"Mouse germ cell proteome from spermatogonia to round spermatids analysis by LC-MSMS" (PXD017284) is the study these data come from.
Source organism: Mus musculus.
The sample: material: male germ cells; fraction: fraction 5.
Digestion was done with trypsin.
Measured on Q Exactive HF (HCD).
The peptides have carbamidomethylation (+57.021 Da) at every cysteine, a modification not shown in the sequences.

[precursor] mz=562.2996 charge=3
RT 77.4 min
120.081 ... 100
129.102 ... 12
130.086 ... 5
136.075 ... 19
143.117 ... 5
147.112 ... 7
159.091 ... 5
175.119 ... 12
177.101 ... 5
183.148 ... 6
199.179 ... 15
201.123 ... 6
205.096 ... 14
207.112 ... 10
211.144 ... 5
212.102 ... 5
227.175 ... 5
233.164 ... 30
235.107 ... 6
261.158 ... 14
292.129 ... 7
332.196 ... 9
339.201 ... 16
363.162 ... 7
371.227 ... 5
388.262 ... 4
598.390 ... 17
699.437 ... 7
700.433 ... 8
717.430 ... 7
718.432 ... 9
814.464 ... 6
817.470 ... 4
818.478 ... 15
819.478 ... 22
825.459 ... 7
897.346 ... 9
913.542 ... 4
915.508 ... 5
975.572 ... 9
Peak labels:
y1 147.11
y5 598.39
y6 699.44
y7 814.46
y8 915.51
b2 261.16
b3 332.20
y1-H2O 129.10
y1-NH3 130.09
y3-NH3 371.23
a2 233.16
int PL-CO 183.15
int AY-CO 207.11
int PL 211.14
int AY 235.11
int YQ 292.13
int PLQ 339.20
immonium F 120.08
immonium Y 136.08
Peptide candidates:
* FIAYQFTDTPLQIK (99%)
PTMs: none
Formula: C81H121N17O22
Calculated monoisotopic mass: 1683.8872 Da
Precursor error: -6.1 ppm
Explained intensity: 61%
Cleavages seen: 7 of 13
Residues the ladder does not order: F1-I2, Y4-F6, P10-I13